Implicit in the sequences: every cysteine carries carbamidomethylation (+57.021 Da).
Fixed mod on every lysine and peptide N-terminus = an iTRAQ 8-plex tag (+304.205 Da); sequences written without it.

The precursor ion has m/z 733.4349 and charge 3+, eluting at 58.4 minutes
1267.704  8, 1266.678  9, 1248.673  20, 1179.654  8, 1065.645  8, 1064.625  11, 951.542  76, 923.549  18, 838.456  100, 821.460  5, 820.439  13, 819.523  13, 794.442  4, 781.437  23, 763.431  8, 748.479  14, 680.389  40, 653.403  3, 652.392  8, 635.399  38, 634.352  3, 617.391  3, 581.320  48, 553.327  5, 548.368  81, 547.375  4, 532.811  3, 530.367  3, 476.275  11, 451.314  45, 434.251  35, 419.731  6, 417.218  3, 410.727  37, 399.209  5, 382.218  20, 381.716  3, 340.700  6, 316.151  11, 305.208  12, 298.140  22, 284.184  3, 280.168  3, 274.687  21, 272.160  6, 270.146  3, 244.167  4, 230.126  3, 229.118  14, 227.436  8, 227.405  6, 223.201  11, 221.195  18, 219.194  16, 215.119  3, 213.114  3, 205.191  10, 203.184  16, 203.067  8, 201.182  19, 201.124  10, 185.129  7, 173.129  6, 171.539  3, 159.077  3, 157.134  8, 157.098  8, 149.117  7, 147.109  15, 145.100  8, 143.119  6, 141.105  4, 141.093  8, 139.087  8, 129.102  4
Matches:
* EFVTGIIDSLAISPK (99%)
Modifications: only the fixed ones
Mass error: +0.4 ppm
Matched intensity: 68%
Source protein: Matrilin-2 (MATN2, A0A8C2P6P1)
Protein's organism: Capra hircus
Measured neutral mass: 2197.283 Da
What each peak is:
157.134  internal-LA-CO
159.077  internal-TG
173.129  internal-VT-CO
185.129  internal-LA
201.124  internal-VT
203.067  internal-DS
229.118  internal-ID
272.160  internal-TGI
274.687  y2²⁺
298.140  internal-IDS-H2O
316.151  internal-IDS
434.251  b1
451.314  y1
548.368  y2
553.327  a2
581.320  b2
617.391  y3-H2O
635.399  y3
652.392  a3
680.389  b3
748.479  y4
763.431  b4-H2O
781.437  b4
819.523  y5
820.439  b5-H2O
838.456  b5
923.549  a6
951.542  b6
1064.625  b7
1179.654  b8
1248.673  b9-H2O
1266.678  b9

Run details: The sample was prepared from Capra hircus. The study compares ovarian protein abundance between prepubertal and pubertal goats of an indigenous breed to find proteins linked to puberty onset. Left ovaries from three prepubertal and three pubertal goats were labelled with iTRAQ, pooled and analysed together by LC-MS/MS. Conditions of this sample: strain: Anhui white goat; material: ovary; itraq mix: prepubertal and pubertal ovaries. The digesting enzyme was trypsin. Instrument: Q Exactive HF.